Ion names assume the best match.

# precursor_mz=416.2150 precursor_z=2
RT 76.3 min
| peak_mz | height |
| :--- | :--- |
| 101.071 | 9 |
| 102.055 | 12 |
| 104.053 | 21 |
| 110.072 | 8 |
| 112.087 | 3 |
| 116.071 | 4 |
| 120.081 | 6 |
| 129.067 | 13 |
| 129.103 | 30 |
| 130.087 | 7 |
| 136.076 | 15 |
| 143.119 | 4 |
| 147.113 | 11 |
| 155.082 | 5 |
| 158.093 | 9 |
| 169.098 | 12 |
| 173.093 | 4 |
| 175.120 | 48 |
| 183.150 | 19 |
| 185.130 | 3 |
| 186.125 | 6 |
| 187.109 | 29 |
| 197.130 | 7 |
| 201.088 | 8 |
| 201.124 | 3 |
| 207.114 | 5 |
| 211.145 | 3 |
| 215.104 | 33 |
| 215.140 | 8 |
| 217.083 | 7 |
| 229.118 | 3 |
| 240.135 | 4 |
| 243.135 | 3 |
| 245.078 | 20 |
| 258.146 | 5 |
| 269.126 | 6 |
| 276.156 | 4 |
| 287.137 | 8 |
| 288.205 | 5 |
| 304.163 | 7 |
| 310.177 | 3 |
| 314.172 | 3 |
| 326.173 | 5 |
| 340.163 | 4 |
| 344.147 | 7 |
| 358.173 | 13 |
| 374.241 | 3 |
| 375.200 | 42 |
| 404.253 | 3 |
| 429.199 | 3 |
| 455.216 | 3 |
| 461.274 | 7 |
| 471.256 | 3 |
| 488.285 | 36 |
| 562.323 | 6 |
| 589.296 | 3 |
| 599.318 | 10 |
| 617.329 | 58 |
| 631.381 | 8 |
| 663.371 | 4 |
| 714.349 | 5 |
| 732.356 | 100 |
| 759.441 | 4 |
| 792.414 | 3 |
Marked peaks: 732.356 is y6, 617.329 is y5, 175.120 is y1, 375.200 is y3, 488.285 is y4, 215.104 is b2, 187.109 is a2, 245.078 is internal DE, 358.173 is y3-NH3, 102.055 is imm E, 599.318 is y5-H2O, 158.093 is y1-NH3, 201.088 is internal AE, 287.137 is y2-NH3, 215.140 is internal EI-CO, 217.083 is internal DE-CO, 304.163 is y2, 344.147 is b3, 714.349 is y6-H2O, 173.093 is internal AE-CO, 112.087 is imm R-NH3, 243.135 is internal EI, 429.199 is internal DEIA, 471.256 is y4-NH3, 185.130 is internal IA, 314.172 is internal EIA
Assignment: VDEIAER (99%)
Monoisotopic mass: 830.4134 Da
Error: +2.5 ppm
Cleavages seen: 6 of 6
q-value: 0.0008
Stretches of unproven order: none

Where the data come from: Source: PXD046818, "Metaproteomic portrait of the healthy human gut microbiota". Re-analysis of ten public label-free fecal metaproteomics datasets from healthy adults across several countries, aiming to define core and variable gut microbial functions and taxon contributions to metabolic pathways. Results are rank-based or averaged across datasets because preparation and analytical methods differ. The protease here was trypsin. Mass spectrometer orbitrap, fragmentation HCD.